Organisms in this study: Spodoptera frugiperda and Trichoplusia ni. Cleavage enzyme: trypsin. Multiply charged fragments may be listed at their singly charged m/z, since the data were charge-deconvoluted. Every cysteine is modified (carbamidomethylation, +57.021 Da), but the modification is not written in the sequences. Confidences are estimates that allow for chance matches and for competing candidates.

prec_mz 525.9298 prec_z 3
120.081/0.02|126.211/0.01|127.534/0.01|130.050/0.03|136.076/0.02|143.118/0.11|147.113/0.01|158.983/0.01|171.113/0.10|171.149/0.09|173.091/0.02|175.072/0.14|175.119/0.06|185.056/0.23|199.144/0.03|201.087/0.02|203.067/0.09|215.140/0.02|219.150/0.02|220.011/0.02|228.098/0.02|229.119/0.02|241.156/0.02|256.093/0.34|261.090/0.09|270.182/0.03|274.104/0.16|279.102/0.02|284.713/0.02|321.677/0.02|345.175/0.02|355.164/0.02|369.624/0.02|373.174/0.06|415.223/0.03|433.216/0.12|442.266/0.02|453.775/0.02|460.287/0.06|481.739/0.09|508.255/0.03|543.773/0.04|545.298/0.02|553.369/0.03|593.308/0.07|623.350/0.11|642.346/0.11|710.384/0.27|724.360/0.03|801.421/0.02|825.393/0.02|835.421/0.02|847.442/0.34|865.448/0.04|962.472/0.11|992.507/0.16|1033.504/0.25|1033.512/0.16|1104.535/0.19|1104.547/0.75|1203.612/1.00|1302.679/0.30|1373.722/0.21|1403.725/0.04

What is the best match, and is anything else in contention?
DSAVVAADHSYTLAR
Match confidence: 99%

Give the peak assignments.
136.076 Y immonium | 143.118 internal AV-CO | 171.113 internal AV | 171.149 internal VV-CO | 175.072 a2+ | 175.119 y1+ | 185.056 b2-H2O+ | 199.144 internal VV | 203.067 b2+ | 215.140 internal TL | 256.093 b3-H2O+ | 270.182 internal AVV | 274.104 b3+ | 345.175 a4+ | 355.164 b4-H2O+ | 373.174 b4+ | 415.223 y7-H2O++ | 460.287 y4+ | 481.739 y8++ | 508.255 y9-H2O++ | 543.773 y10-H2O++ | 593.308 y11-H2O++ | 623.350 y5+ | 710.384 y6+ | 847.442 y7+ | 962.472 y8+ | 1033.504 y9+ | 1104.547 y10+ | 1203.612 y11+ | 1302.679 y12+ | 1373.722 y13+